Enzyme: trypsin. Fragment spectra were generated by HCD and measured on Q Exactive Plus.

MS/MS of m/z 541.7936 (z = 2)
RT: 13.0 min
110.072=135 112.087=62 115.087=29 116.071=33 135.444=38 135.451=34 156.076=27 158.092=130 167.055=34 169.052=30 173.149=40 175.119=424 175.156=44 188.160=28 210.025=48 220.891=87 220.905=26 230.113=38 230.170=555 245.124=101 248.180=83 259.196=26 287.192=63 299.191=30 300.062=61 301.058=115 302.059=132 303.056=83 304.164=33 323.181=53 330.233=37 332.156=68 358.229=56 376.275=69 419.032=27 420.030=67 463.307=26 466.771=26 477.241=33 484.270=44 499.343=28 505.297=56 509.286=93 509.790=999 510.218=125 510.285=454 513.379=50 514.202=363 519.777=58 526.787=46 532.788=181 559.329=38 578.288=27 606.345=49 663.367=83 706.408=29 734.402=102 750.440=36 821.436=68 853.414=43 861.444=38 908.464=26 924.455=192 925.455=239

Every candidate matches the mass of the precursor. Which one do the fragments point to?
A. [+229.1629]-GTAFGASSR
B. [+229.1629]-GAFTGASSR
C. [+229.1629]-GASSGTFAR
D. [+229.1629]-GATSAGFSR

The answer is B. Matched ions (b and y): 8 for A, 11 for B, 4 for C and 5 for D.

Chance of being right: 0.99
Labelled peaks: 112.087 imm. R-NH3 | 158.092 y1-NH3 | 175.119 y1 | 230.113 internal TGA | 230.170 whole tag | 245.124 y2-NH3 | 259.196 a1 | 287.192 b1 | 330.233 a2 | 332.156 y3-NH3 | 358.229 b2 | 477.241 y5 | 505.297 b3 | 532.788 prec-H2O 2+ | 578.288 y6 | 606.345 b4 | 663.367 b5 | 706.408 a6 | 734.402 b6 | 821.436 b7 | 908.464 b8